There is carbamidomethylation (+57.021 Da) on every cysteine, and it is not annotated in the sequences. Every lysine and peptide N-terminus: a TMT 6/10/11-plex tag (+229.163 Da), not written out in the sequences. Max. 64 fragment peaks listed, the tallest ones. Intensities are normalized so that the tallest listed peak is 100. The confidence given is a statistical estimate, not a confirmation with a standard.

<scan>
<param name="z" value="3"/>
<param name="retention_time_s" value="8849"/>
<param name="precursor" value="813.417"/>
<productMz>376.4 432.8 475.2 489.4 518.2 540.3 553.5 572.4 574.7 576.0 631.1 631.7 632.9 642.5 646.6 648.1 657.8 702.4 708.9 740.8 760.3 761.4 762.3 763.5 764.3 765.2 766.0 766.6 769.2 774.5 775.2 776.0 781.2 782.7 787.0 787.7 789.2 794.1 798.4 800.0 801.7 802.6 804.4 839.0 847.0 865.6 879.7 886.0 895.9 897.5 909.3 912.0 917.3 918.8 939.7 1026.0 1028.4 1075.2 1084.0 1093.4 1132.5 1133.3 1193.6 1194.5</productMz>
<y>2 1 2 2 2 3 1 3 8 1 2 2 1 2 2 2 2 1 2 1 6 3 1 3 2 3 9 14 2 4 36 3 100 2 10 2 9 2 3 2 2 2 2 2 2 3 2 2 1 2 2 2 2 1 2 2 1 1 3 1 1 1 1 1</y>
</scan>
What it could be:
1. KYGGITS[Phospho]FENTAIEVDR 0.85
2. KYGGIT[Phospho]SFENTAIEVDR 0.15
Same sequence; the site is what is uncertain.
Mods: phosphorylation on S7; Chemical formula: C99[13C]8H171N24[15N]2O36P; Monoisotopic mass: 2437.2296 Da; Cleavages seen: 0 of 16; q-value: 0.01; Protein match: Sodium-dependent proline transporter (Slc6a7, Q6PGE7); Organism: Mus musculus; Residues whose order the peaks leave open: K1-R17
Peak labels (first sequence): b7-H3PO4++ = 574.7, b16-H3PO4++ = 1084.0, p-H3PO4+++ = 781.2

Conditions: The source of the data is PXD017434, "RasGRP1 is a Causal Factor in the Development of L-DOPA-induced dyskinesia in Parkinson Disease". The origin of the sample is Mus musculus. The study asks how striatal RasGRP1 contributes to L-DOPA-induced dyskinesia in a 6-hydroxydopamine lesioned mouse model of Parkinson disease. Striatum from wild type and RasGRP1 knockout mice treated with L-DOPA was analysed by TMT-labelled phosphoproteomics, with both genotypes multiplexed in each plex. Sample details: material: striatum; treatment: L-DOPA; extract: phosphopeptide enrichment (Fe-NTA). Proteolysis was carried out with trypsin. The spectra come from Orbitrap Fusion, and fragmentation was by CID. Low-resolution MS/MS; allow 0.5 m/z on fragment masses.